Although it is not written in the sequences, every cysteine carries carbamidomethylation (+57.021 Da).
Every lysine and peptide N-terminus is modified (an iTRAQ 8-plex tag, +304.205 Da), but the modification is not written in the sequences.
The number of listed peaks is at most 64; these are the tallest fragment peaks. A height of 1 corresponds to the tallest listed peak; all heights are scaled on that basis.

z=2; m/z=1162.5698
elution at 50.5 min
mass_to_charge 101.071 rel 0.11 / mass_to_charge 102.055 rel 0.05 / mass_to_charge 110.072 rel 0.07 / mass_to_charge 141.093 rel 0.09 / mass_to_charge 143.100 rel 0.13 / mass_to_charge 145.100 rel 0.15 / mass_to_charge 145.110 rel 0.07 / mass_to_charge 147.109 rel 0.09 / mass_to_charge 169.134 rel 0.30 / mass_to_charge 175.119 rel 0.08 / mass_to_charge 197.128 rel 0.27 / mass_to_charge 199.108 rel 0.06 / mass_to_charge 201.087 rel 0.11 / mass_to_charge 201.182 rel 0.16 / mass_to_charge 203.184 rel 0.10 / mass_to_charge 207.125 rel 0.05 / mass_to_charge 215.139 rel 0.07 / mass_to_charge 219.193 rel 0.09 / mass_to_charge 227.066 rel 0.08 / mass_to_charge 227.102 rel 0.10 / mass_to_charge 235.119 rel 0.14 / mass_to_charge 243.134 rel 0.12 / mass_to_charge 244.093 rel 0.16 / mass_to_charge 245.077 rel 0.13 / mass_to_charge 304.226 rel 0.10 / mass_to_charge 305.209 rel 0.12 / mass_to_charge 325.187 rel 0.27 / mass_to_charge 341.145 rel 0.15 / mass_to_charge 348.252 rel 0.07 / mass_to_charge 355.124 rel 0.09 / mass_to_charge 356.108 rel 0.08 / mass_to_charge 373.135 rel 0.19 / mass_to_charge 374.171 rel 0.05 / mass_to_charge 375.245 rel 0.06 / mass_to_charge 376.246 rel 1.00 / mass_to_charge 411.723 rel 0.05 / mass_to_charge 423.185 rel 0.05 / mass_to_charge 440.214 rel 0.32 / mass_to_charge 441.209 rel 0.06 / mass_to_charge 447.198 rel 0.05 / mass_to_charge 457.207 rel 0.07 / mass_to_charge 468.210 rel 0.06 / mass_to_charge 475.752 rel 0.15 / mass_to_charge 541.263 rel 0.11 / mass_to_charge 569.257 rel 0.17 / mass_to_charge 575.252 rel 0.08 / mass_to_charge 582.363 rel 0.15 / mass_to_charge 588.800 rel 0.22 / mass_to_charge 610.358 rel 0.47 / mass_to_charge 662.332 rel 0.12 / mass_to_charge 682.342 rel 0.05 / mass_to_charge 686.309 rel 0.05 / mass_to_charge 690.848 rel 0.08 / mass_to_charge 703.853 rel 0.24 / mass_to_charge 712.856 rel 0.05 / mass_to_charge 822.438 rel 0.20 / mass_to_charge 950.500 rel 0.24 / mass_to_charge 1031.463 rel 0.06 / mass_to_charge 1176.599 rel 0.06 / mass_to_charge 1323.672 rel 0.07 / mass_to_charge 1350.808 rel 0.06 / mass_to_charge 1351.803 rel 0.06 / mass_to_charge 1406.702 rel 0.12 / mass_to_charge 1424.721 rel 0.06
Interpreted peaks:
- imm(Q), 101.071
- imm(E), 102.055
- imm(H), 110.072
- y2-H2O, 201.087
- tag ion, 305.209
- int. PVQ, 325.187
- int. PDQ, 341.145
- a1, 348.252
- int. QDE-H2O, 355.124
- int. QDE, 373.135
- int. PEF, 374.171
- b1, 376.246
- int. PVQD, 440.214
- int. PHPD, 447.198
- int. PVQDE, 569.257
- int. PHPDQ, 575.252
- a3, 582.363
- b3, 610.358
- b9(2+), 662.332
- int. PVQDEL, 682.342
- y6-H2O, 686.309
- b10-H2O(2+), 703.853
- b10(2+), 712.856
- b5, 822.438
- b6, 950.500
- b8, 1176.599
- b9, 1323.672
- b10-H2O, 1406.702
- b10, 1424.721
Call: APHPDQPEFTPVQDELEA
Reliability: fairly confident, 85%
Molecular formula: C96[13C]7H154N25[15N]O35; Backbone bonds with an ion: 7 of 17; Source protein: Collagen alpha-1(XIV) chain (COL14A1, Q05707); Protein positions: 1771-1788; Measured neutral mass: 2323.125 Da; Specificity: one end was not made by the enzyme; Order taken from the database: P2-H3, P4-D5, P7-E8, P11-A18

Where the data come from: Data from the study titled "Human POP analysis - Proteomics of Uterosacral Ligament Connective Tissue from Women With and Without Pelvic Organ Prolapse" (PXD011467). The sample was prepared from Homo sapiens. Tissue ground in liquid nitrogen, extracted in SDS/DTT/Tris buffer at 95 °C with sonication, tryptic digestion, iTRAQ labelling, LC-MS/MS on a Q Exactive. Experimental condition: material: uterosacral ligament connective tissue. The proteins underwent trypsin digestion. Instrument | Q Exactive.